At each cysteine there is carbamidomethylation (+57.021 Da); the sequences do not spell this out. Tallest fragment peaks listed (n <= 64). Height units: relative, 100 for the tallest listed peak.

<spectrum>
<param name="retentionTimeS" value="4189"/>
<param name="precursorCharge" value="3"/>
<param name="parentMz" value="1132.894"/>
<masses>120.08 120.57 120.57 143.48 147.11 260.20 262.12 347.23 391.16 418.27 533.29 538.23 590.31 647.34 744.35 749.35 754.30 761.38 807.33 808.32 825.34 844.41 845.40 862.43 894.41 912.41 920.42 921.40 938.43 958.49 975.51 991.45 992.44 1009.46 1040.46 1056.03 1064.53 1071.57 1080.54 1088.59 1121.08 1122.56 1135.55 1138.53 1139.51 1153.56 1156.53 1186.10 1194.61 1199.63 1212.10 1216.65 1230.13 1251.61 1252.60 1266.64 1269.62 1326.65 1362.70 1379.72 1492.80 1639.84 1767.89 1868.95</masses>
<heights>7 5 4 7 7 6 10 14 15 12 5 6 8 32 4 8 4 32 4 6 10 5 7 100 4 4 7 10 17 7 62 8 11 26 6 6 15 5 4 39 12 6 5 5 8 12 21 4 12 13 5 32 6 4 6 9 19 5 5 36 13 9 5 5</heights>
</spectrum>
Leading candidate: FNEFSEALAFLGTTTQM[Oxidation]LYQLITNGGDASLK
Posterior probability: 99%
Mods: oxidation on M17
Monoisotopic mass: 3395.6595 Da
Share of listed intensity explained: 89%
From protein: Chromosome condensation protein dpy-27 (dpy-27, P48996)
Location: 1183-1213
Taxon: Caenorhabditis elegans
Order taken from the database: F1-N2, S5-A7
Matched peaks:
y1	147.11
y2	260.20
y3	347.23
y4	418.27
y5	533.29
y6	590.31
y7	647.34
y8	761.38
y9	862.43
y10	975.51
y11	1088.59
y12	1216.65
y13	1379.72
y14	1492.80
y15	1639.84
y16	1767.89
y17	1868.95
y20 2+	1064.53
y21 2+	1121.08
y22 2+	1194.61
y23 2+	1230.13
b2	262.12
b3	391.16
b4	538.23
b7	825.34
b8	938.43
b9	1009.46
b10	1156.53
b11	1269.62
b12	1326.65
y8-NH3	744.35
y9-H2O	844.41
y9-NH3	845.40
y10-NH3	958.49
y11-NH3	1071.57
y12-NH3	1199.63
y20-NH3 2+	1056.03
y22-NH3 2+	1186.10
b7-H2O	807.33
b7-NH3	808.32
b8-H2O	920.42
b8-NH3	921.40
b9-H2O	991.45
b9-NH3	992.44
b10-H2O	1138.53
b10-NH3	1139.51
b11-H2O	1251.61
b11-NH3	1252.60
imm. F	120.08

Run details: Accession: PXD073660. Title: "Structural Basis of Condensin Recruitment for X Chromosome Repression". Taxonomy: Caenorhabditis elegans. The study asks how the C. elegans dosage compensation condensin IDC is recruited to the X chromosomes and identifies SDC-3 as an adaptor binding the DPY-27 elbow. Purified recombinant condensin IDC subcomplexes and SDC-3 fragments were cross-linked with BS3 and analysed by cross-linking mass spectrometry to support cryo-EM structural modelling. Experimental condition: treatment: BS3 cross-linking; dose: 0.5 mM BS3; extract: in-gel trypsin digest of cross-linked bands. The digestion used trypsin. The instrument was Orbitrap Ascend.